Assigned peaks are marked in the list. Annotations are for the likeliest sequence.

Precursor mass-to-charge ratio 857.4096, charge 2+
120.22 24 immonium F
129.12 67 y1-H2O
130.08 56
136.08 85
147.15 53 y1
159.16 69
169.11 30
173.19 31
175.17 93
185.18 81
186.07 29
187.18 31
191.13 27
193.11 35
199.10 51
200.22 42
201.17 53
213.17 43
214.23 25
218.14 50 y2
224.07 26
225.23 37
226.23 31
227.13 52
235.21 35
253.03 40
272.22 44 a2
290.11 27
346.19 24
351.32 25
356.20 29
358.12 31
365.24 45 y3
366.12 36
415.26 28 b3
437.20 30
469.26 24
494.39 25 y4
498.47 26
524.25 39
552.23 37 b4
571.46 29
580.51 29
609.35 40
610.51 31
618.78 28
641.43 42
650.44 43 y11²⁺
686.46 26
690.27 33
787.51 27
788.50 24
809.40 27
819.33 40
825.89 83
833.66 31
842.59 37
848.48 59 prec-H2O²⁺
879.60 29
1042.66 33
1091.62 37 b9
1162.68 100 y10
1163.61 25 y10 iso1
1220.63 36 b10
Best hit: WLDHPEELAEEFAK (confidence 99%)
Mods: none
Precursor error: +0.0 ppm
Share of listed intensity explained: 26%
Bonds covered: 7 of 13
From protein: Catalase-peroxidase 1 (katG1, A0R609)
Location: 404-417
Organism: Mycolicibacterium smegmatis
Observed mass: 1712.805 Da
Residues the ladder does not order: W1-D3, P5-A9

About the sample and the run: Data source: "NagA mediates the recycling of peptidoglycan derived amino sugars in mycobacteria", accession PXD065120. The sample originates from Mycolicibacterium smegmatis. Peptides were generated by digestion with trypsin. Data acquired on Orbitrap Fusion. Expect fragment mass errors of up to 0.5 m/z.